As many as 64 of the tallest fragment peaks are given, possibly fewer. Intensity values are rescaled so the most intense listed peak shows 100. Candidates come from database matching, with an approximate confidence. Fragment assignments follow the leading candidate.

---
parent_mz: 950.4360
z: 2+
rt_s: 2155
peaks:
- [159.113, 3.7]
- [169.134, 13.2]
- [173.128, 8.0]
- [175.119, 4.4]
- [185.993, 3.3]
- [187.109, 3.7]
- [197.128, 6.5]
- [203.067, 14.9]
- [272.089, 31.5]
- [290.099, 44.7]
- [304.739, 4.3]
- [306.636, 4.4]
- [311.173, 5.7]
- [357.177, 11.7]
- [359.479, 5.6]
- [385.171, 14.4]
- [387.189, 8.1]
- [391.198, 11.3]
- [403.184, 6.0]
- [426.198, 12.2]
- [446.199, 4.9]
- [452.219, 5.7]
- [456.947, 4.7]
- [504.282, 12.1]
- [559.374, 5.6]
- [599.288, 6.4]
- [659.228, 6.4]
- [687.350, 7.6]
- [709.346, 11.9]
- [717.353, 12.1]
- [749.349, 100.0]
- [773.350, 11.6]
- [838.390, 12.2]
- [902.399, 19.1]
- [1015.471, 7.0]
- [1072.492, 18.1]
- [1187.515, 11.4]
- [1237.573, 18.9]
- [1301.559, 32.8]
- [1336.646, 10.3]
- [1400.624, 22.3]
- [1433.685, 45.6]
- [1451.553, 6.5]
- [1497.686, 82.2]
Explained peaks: y4+ at 452.219, y5+ +F at 599.288, y7+ +SS at 773.350, y8+ +E at 902.399, y9+ +L at 1015.471, y10+ +G at 1072.492, y11+ +D at 1187.515, y12+ +N at 1301.559, y13+ +V at 1400.624, y14+ +P at 1497.686, y14++ at 749.349, b2+ +SD at 203.067, b3+ +S at 290.099, b4+ +L at 403.184, y8-CH4SO+ at 838.390, y12-CH4SO+ at 1237.573, y13-CH4SO+ at 1336.646, y14-CH4SO+ at 1433.685, y14-CH4SO++ at 717.353, b3-H2O+ at 272.089, b4-H2O+ at 385.171, int. PV-CO at 169.134, int. PV at 197.128, int. PVN at 311.173, int. GLES at 387.189, int. PVND at 426.198
Peptide call: SDSLPVNDGLESSFTGM[Oxidation]K - firm
Monoisotopic mass: 1898.8568 Da; Error: +0.4 ppm; Bond coverage: 12 of 17; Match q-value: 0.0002; Observed mass: 1898.857 Da

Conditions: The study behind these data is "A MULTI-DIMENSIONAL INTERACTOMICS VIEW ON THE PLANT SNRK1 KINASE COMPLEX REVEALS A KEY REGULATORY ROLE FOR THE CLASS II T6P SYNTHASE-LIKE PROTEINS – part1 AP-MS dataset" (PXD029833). Organism of origin: Arabidopsis thaliana. The protease here was trypsin.